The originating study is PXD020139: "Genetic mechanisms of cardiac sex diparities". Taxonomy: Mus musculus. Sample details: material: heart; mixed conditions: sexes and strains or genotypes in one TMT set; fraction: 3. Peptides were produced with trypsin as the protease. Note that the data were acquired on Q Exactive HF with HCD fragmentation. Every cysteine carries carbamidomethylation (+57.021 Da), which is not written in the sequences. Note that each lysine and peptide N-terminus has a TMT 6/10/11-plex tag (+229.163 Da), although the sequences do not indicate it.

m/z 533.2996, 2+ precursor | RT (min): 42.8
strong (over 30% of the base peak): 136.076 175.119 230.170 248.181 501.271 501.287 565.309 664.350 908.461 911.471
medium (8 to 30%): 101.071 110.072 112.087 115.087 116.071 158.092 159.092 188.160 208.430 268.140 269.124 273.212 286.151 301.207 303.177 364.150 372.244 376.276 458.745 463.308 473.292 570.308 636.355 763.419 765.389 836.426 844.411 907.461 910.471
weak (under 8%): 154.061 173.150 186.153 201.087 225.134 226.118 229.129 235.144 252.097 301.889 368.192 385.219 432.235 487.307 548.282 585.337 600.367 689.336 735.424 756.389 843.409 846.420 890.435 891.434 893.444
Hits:
1. AAEYVQR 99%
PTMs: only the fixed ones
Monoisotopic mass: 1064.5817 Da
Mass error: +2.7 ppm
Share of listed intensity explained: 56%
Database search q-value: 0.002
Source protein: Nidogen-1 (Nid1, P10493)
Organism: Mus musculus
Interpreted peaks: 175.119: y1, 230.170: cleaved tag, 664.350: b4, 501.287: b3, 136.076: imm(Y), 565.309: y4, 763.419: b5, 636.355: a4, 301.207: b1, 372.244: b2, 112.087: imm(R-NH3), 765.389: y6, 158.092: y1-NH3, 286.151: y2-NH3, 473.292: a3, 273.212: a1, 101.071: imm(Q), 364.150: internal AEY, 303.177: y2, 201.087: internal AE, 735.424: a5, 385.219: y3-NH3, 548.282: y4-NH3